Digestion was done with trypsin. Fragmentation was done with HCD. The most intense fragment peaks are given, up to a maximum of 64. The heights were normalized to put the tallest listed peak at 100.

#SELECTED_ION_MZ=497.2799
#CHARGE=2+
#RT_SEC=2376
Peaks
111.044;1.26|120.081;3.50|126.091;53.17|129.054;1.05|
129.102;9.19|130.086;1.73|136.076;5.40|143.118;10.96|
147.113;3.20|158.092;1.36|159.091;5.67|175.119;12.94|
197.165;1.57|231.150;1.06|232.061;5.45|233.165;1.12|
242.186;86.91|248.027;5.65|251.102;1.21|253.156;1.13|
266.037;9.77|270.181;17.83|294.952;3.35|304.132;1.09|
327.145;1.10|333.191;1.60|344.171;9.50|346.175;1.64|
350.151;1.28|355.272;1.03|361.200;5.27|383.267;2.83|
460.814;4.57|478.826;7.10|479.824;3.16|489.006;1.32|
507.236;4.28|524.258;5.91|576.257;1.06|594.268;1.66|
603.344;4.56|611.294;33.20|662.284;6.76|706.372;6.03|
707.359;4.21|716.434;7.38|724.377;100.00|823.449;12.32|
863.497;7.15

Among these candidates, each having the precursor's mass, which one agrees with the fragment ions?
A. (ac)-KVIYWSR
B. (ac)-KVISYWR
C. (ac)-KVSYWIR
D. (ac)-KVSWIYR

Candidate B, (ac)-KVISYWR. Matches (b and y ions) = 6 for A, 8 for B, 4 for C and 4 for D.

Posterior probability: 99%
Peak assignments: y1 175.119, y2 361.200, y3 524.258, y4 611.294, y5 724.377, y6 823.449, b2 270.181, b3 383.267, y1-NH3 158.092, y2-NH3 344.171, y3-NH3 507.236, y4-NH3 594.268, y5-H2O 706.372, y5-NH3 707.359, b2-NH3 253.156, a1 143.118, a2 242.186, a3 355.272, int. SY 251.102, int. YW 350.151, imm Y 136.076, imm W 159.091